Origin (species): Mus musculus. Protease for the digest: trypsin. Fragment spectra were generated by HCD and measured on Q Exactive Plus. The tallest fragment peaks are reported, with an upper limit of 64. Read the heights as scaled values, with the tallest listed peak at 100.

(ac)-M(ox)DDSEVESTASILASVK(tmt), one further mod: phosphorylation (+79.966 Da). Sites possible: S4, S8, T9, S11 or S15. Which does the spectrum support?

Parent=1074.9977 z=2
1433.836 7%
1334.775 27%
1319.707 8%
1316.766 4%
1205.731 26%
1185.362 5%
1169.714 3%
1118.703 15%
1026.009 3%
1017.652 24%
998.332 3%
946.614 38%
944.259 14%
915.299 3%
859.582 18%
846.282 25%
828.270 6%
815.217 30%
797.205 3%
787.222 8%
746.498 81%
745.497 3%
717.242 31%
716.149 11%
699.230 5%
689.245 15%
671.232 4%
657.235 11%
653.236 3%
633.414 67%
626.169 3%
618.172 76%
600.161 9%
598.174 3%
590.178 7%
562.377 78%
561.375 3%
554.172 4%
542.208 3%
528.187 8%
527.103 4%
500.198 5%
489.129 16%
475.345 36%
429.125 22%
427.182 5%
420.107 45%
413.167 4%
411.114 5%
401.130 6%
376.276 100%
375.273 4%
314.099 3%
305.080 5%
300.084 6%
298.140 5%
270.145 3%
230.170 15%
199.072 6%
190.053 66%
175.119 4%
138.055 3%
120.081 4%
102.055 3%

site: S4 | peptide: (ac)-M(ox)DDS(ph)EVESTASILASVK(tmt). The fragment evidence, b6 at 815.217, y10 at 1205.731 and y11 at 1334.775, agrees with S4 but not with S8. b6 at 815.217, y10 at 1205.731 and y11 at 1334.775: consistent with S4, not with T9. Checked against b6 at 815.217, y7 at 946.614 and y11 at 1334.775: S4 fits, no fit for S11.

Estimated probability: 0.99
Annotation:
* 376.28 = y1
* 746.50 = y5
* 562.38 = y3
* 618.17 = b5-H3PO4
* 633.41 = y4
* 190.05 = b1
* 420.11 = b3
* 946.61 = y7
* 475.35 = y2
* 717.24 = b6-H3PO4
* 815.22 = b6
* 1334.78 = y11
* 1205.73 = y10
* 846.28 = b7-H3PO4
* 1017.65 = y8
* 859.58 = y6
* 489.13 = b4-H3PO4
* 1118.70 = y9
* 230.17 = tag ion
* 944.26 = b7
* 716.15 = b5
* 787.22 = a6
* 1433.84 = y12
* 305.08 = b2
* 1185.36 = b10-H2O
* 1316.77 = y11-H2O
* 527.10 = internal DDS(ph)E
* 797.21 = b6-H2O
* 1026.01 = precursor-H3PO4++
* 102.06 = imm E